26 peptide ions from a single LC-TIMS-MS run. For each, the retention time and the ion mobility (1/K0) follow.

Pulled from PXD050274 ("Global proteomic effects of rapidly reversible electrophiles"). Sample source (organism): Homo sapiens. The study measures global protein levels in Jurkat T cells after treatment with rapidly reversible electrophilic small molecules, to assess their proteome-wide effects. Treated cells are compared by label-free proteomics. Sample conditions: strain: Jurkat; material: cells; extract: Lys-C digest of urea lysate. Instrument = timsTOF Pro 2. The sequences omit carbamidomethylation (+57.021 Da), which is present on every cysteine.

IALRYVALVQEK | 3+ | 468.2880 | 31.7 min | 0.769
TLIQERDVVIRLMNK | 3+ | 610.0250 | 34.5 min | 0.889
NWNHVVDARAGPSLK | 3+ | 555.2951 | 24.0 min | 0.852
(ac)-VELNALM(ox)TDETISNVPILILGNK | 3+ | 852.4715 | 44.0 min | 1.080
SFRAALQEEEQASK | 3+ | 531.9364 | 23.3 min | 0.798
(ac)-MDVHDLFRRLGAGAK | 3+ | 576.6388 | 39.5 min | 0.812
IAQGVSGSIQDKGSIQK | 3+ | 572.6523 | 20.2 min | 0.824
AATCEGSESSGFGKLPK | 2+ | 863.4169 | 22.7 min | 1.107
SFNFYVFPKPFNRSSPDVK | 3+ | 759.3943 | 37.0 min | 0.925
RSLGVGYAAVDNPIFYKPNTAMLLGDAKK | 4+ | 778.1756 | 37.2 min | 1.028
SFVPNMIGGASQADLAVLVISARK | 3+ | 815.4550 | 45.8 min | 1.042
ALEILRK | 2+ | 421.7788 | 22.8 min | 0.788
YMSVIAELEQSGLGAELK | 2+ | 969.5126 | 48.2 min | 1.155
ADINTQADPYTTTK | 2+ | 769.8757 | 22.3 min | 1.025
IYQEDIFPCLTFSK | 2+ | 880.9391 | 43.3 min | 1.116
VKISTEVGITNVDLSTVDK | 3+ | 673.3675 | 40.3 min | 0.863
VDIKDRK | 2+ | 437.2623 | 11.0 min | 0.754
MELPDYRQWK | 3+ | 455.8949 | 31.2 min | 0.778
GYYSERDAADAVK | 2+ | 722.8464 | 20.5 min | 1.024
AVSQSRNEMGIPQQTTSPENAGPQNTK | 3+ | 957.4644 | 22.7 min | 0.993
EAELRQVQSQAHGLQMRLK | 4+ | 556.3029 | 26.3 min | 0.810
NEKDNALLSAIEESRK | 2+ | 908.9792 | 29.6 min | 1.133
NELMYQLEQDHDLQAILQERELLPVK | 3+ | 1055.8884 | 44.5 min | 1.143
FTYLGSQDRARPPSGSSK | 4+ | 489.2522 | 20.8 min | 0.850
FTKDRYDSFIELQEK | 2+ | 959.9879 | 29.1 min | 1.138
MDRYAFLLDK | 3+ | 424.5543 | 31.9 min | 0.716